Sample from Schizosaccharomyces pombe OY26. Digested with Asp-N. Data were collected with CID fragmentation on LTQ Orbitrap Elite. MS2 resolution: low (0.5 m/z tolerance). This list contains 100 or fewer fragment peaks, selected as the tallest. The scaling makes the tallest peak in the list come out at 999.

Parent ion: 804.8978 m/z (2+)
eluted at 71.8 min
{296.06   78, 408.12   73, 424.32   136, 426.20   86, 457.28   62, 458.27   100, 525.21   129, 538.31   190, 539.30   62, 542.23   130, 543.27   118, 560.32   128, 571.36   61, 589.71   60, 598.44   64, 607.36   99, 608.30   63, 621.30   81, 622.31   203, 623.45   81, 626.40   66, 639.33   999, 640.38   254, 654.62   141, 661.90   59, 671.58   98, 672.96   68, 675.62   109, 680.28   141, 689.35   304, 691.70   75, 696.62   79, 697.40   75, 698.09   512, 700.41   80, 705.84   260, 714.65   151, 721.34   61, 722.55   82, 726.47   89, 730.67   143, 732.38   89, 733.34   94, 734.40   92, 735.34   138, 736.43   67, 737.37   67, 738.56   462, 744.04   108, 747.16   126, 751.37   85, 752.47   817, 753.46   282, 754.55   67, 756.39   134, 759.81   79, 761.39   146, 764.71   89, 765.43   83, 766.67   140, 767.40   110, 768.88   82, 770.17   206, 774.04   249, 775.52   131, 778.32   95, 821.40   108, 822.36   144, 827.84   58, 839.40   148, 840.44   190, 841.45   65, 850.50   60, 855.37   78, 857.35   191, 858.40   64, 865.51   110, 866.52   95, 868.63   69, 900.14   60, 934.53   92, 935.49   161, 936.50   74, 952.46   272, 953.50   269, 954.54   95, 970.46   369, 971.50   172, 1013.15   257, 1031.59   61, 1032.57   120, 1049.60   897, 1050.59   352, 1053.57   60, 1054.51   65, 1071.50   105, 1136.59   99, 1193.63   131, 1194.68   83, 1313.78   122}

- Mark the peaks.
  296.06: y2 +NY, 424.32: y3 +K, 538.31: y4 +N, 639.33: y5 +T, 752.47: y6 +I, 865.51: y7 +I, 1049.60: y9 +PS, 1136.59: y10 +S, 1193.63: y11 +G, 698.09: y13²⁺ +SN, 560.32: b6, 857.35: b9 +PSI, 970.46: b10 +I, 1071.50: b11 +T, 1313.78: b13 +NK, 621.30: y5-H2O, 622.31: y5-NH3, 735.34: y6-NH3, 934.53: y8-H2O, 935.49: y8-NH3, 1031.59: y9-H2O, 1032.57: y9-NH3, 738.56: y14-H2O²⁺, 542.23: b6-H2O, 839.40: b9-H2O, 840.44: b9-NH3, 1053.57: b11-H2O, 1054.51: b11-NH3, 952.46: y8 or b10-H2O, 539.30: y4 13C, 623.45: y5-NH3 13C, 640.38: y5 13C, 736.43: y6-NH3 13C, 753.46: y6 13C, 841.45: b9-NH3 13C, 858.40: b9 13C, 936.50: y8-NH3 13C, 971.50: b10 13C, 1050.59: y9 13C, 1194.68: y11 13C

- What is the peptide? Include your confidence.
  DVSNGSPSIITNKNY
Assignment confidence: firm, 99%

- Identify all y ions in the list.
  y2, y3, y4, y5, y6, y7, y9, y10, y11 and y13.